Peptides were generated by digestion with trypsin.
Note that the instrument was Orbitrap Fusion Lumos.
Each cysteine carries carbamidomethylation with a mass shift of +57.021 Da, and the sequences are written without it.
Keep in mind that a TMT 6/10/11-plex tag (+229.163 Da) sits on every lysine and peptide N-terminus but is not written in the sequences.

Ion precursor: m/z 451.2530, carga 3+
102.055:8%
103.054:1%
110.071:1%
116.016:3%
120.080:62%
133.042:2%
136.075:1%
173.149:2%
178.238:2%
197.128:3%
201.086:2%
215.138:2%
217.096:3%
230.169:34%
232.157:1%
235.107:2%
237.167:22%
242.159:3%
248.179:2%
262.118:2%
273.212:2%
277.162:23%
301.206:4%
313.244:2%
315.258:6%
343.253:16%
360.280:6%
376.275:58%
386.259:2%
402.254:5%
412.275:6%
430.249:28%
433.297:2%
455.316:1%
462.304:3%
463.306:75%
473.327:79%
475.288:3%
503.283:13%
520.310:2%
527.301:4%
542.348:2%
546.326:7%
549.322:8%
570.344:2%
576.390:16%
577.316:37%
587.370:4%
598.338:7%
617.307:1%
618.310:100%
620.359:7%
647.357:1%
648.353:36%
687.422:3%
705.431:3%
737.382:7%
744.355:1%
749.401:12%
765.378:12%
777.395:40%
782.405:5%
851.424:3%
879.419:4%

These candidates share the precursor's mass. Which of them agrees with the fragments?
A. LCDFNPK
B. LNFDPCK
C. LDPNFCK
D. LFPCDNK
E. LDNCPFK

A: LCDFNPK.

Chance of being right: 99%
Marked peaks: 376.275 [y1] | 473.327 [y2] | 237.167 [y2^2+] | 587.370 [y3] | 343.253 [b1] | 503.283 [b2] | 618.310 [b3] | 765.378 [b4] | 879.419 [b5] | 455.316 [y2-H2O] | 570.344 [y3-NH3] | 315.258 [a1] | 475.288 [a2] | 737.382 [a4] | 851.424 [a5] | 262.118 [int. FN] | 120.080 [imm F] | 133.042 [imm C(cam)] | 230.169 [whole tag]